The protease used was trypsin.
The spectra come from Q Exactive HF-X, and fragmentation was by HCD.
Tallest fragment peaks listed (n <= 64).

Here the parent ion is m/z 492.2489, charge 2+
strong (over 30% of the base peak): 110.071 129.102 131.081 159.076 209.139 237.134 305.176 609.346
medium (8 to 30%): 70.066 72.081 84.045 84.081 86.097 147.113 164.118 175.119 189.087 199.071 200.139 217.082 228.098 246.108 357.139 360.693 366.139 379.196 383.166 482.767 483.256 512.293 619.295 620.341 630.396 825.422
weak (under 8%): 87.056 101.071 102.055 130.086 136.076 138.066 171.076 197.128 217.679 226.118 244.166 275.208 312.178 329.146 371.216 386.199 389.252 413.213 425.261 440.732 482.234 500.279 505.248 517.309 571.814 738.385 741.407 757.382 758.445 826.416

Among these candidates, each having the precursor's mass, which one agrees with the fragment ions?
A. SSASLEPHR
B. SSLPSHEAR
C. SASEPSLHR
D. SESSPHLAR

Answer: C
Tally of matched b and y ions: 4 for A, 1 for B, 11 for C and 2 for D.

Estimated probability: 99%
Interpreted peaks: 70.066 imm(P), 84.045 imm(E-H2O), 86.097 imm(L/I), 102.055 imm(E), 110.071 imm(H), 131.081 a2, 159.076 b2, 175.119 y1, 189.087 internal SE-CO, 199.071 internal SE-H2O, 217.082 internal SE, 228.098 b3-H2O, 246.108 b3, 305.176 y5^2+, 312.178 y2, 357.139 b4-H2O, 360.693 y6-H2O^2+, 413.213 y7^2+, 425.261 y3, 512.293 y4, 609.346 y5, 738.385 y6, 825.422 y7